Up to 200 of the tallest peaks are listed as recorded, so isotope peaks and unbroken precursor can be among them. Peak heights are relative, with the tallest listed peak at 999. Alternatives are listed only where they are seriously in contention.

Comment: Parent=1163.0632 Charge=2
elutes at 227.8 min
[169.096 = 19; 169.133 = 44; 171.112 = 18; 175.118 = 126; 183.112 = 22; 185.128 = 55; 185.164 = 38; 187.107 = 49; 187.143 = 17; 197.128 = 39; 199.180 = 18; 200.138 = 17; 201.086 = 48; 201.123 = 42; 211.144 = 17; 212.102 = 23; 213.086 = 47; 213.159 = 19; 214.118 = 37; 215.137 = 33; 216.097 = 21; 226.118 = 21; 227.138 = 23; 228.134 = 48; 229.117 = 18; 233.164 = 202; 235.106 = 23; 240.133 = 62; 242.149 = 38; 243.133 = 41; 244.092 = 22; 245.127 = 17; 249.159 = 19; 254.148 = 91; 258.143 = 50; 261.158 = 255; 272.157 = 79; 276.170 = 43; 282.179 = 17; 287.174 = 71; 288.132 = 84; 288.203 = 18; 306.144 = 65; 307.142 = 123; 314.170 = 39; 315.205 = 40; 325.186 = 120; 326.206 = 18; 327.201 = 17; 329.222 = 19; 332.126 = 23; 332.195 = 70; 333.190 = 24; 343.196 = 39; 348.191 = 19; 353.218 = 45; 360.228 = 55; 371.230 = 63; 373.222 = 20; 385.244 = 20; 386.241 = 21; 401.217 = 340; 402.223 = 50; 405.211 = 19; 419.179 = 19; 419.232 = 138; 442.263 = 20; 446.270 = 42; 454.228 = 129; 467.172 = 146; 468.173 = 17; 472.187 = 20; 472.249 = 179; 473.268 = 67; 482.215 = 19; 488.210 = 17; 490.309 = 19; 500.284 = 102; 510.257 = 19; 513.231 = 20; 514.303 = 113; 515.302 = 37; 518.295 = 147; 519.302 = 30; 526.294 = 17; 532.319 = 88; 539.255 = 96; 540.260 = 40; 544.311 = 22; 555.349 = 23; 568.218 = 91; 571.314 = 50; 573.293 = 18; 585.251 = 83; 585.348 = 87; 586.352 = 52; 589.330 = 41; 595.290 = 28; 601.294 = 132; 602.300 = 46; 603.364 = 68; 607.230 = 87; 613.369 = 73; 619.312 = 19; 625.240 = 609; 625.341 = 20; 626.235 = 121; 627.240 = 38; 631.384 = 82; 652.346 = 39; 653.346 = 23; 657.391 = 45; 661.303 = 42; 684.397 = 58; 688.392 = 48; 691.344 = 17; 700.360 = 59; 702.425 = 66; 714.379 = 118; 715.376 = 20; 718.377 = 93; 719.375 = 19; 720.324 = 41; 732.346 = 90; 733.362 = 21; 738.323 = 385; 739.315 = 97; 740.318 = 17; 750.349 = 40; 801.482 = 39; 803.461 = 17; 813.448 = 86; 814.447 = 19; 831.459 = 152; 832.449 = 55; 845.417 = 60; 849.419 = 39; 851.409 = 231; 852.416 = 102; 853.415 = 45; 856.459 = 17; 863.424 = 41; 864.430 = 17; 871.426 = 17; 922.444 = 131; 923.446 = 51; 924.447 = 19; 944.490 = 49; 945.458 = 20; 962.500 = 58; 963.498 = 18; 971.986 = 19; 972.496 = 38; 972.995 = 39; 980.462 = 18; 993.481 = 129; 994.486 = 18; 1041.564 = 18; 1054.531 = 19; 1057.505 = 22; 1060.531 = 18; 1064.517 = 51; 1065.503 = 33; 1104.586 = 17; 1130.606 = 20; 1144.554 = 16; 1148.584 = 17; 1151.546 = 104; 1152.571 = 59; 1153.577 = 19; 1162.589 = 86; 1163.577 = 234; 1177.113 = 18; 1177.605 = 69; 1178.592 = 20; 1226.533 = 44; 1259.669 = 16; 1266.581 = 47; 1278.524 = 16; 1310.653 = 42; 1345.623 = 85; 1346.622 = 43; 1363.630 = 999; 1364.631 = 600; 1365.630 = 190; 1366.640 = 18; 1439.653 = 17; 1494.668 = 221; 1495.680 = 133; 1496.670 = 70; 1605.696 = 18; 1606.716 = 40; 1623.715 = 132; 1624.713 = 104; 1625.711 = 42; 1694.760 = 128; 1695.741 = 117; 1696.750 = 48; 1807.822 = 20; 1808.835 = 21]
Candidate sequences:
  FLVSALAEMPDSAAALLGTC[+57.0215]C[+57.0215]K (99%)
Mods: carbamidomethylation on C20 and carbamidomethylation on C21
Chemical formula: C100H165N25O32S3
Calculated mass: 2324.1215 Da
Error: -4.1 ppm
Intensity explained: 54%
Bond coverage: 18 of 21
From protein: Gasdermin-E (GSDME, O60443)
Protein positions: 388-409
Order not fixed by the main ion series: F1-L2, S4-A5, C21-K22
Peak annotations:
y_2	307.142
y_3	467.172
y_4	568.218
y_5	625.240
y_6	738.323
y_7	851.409
y_8	922.444
y_9	993.481
y_10	1064.517
y_11	1151.546
y_12	1266.581
y_13	1363.630
y_14	1494.668
y_15	1623.715
y_16	1694.760
y_17	1807.822
b_2	261.158
b_3	360.228
b_5	518.295
b_6	631.384
b_8	831.459
b_9	962.500
y_5-H2O	607.230
y_13-H2O	1345.623
y_15-H2O	1605.696
b_5-H2O	500.284
b_6-H2O	613.369
b_8-H2O	813.448
b_9-H2O	944.490
a_2	233.164
a_8	803.461
internal VS-H2O	169.096
internal LG	171.112
internal AL	185.128
internal LV-CO	185.164
internal VS	187.107
internal AE	201.086
internal PD	213.086
internal LV	213.159
internal AAA	214.118
internal VSA-H2O	240.133
internal SAL-H2O	254.148
internal VSA	258.143
internal SAL	272.157
internal LAE	314.170
internal AAAL	327.201
internal AEM	332.126
internal SALA	343.196
internal LVSA	371.230
internal LLGT	385.244
internal PDSAAA	513.231
y_3 iso1	468.173
b_5 iso1	519.302
b_8-H2O iso1	814.447
y_7 iso1	852.416
y_7 iso2	853.415
y_8 iso1	923.446
y_8 iso2	924.447
b_9 iso1	963.498
y_9 iso1	994.486
y_13-H2O iso1	1346.622
y_13 iso1	1364.631
y_13 iso2	1365.630
y_13 iso3	1366.640
y_14 iso1	1495.680
y_15 iso1	1624.713
y_15 iso2	1625.711
y_17 iso1	1808.835

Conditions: The specimen is from Homo sapiens. Sample details: material: glioblastoma cell line cells. The fragmentation method was HCD.